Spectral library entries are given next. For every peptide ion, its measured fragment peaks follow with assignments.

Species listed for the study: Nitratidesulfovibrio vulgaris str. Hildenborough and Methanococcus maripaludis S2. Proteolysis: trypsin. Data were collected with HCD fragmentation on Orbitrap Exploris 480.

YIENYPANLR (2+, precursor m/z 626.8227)
570.338;999 (y5),249.160;936 (a2),976.487;923 (y8),136.076;869 (imm Y),129.103;594,847.443;424 (y7),
873.507;421,986.589;375,270.182;303,733.404;294 (y6),171.113;270,543.335;268,
277.156;266 (b2),143.118;251,744.468;243,147.114;228,175.120;216 (y1),616.370;197,
609.316;194,1085.669;184,493.800;151,244.166;140,517.300;139,218.151;132,
288.203;129 (y2),959.471;127 (y8-17),130.087;122,110.072;117,475.273;107,244.094;107 (int(EN)),
215.140;101 (int(IE-28)),104.053;97,553.308;97 (y5-17),185.165;94,951.547;93,949.535;83,
213.161;82,120.081;81,243.136;80 (int(IE)),855.489;79,1008.509;77,272.169;77,
240.135;76,753.410;74,958.482;72 (y8-18),868.482;71,987.454;71,473.283;70 (y4),
102.055;70 (imm E),217.138;70,285.673;68 (y5^2+),169.135;67,225.161;66,520.238;62 (b4),
245.172;60,235.119;60,755.377;60,763.374;57,187.145;57,610.359;54,
201.124;54,106.049;54,1089.572;53 (y9),364.178;53
Estimated confidence: 0.99

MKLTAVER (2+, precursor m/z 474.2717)
688.401;999 (y6),129.103;705,575.317;541 (y5),408.753;164 (y7^2+),816.497;142 (y7),373.228;121 (b3),
104.053;120 (imm M),260.143;120 (b2),175.120;90 (y1),270.183;63,670.389;47 (y6-18),403.230;34 (y3),
355.218;34 (b3-18),243.118;32 (b2-17),400.241;29 (y7-17^2+),215.122;27,399.747;23 (y7-18^2+),287.137;21 (y2-17),
671.381;21 (y6-17),465.268;21 (prec-18^2+),456.757;19,371.234;17,386.206;17 (y3-17),304.162;16 (y2),
143.119;16,644.382;16 (b6),197.166;15,187.108;14,732.410;14,484.238;13,
687.467;13,456.268;12 (b4-18),465.764;12 (prec-17^2+),799.479;12,698.395;12,149.075;12,
531.290;11,771.348;11,129.092;11,241.157;11,457.249;11 (b4-17),356.207;10,
575.198;10
Estimated confidence: 0.99

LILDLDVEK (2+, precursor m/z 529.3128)
199.181;999 (a2),831.448;996 (y7),718.362;300 (y6),227.176;270 (b2),603.335;215 (y5),457.231;171 (int(LDLD)),
944.526;135 (y8),120.081;134,312.156;126,375.224;126 (y3),490.252;115 (y4),229.119;102 (int(LD)),
276.156;97 (y2),344.147;95 (int(DLD)),129.102;95 (y1-18),443.215;94 (int(DLDV)),623.316;82,201.124;76 (int(LD-28)),
259.181;66,147.113;65 (y1),761.428;64,258.145;59 (y2-18),556.299;56,136.076;50,
569.277;47,769.460;47,342.204;46 (int(ILD)),413.219;45,329.148;45,572.257;44,
587.394;43,221.130;40,241.118;38,617.800;38,706.339;37,668.689;36,
175.120;35,330.146;33,157.134;33,328.186;33 (int(LDV)),685.339;32,303.175;31,
186.087;31,517.756;31,288.134;30,431.229;29,668.350;29,486.340;29,
185.129;28,240.135;28,130.086;27 (y1-17),459.224;27,813.434;27 (y7-18),102.055;25 (imm E),
110.072;25,249.124;25,829.481;24,653.352;24,511.280;24,573.272;23,
439.217;22,586.273;21,585.331;20 (y5-18),373.257;20
Estimated confidence: 0.99

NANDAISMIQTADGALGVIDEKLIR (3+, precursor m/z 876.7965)
1015.557;999 (y19^2+),1042.631;855 (y9),1283.774;445 (y12),1155.714;424 (y10),1072.102;413 (y20^2+),886.542;406 (y7),
186.088;404 (b2),158.093;399 (a2),906.522;368 (y17^2+),301.116;355 (int(AND)),849.978;344 (y16^2+),1398.801;338 (y13),
486.194;332 (b5),469.170;313 (b5-17),1570.890;267 (y15),841.469;261 (y16-17^2+),773.457;258 (y6),658.429;251 (y5),
415.157;247 (b4),1469.838;247 (y14),972.038;242 (y18^2+),785.947;211 (y15^2+),1107.621;176 (y21^2+),175.120;172 (y1),
1222.150;162 (y23^2+),582.255;161 (b6-17),398.126;154,1165.136;151 (y22^2+),599.279;148 (b6),985.608;143 (y8),
452.144;132,230.079;129 (int(ND)),441.174;128,840.975;123 (y16-18^2+),129.103;122,1006.556;117 (y19-18^2+),
786.462;112,554.259;108,424.147;105,1073.076;104,242.151;100 (int(IQ)),332.165;100 (int(ISM)),
401.288;99 (y3),1226.759;96 (y11),219.081;96 (int(SM)),1698.952;95 (y16),529.386;90 (y4),372.153;90 (int(ANDA)),
416.176;90,735.427;87 (y14^2+),141.067;86,642.396;86 (y12^2+),283.106;85 (b3-17),355.126;80,
300.126;80,578.362;79 (y10^2+),120.081;75,1108.600;72,136.076;68,382.140;68,
1263.190;67,460.225;66 (int(SMIQ)),699.905;66 (y13^2+),521.821;65 (y9^2+)
Estimated confidence: 0.99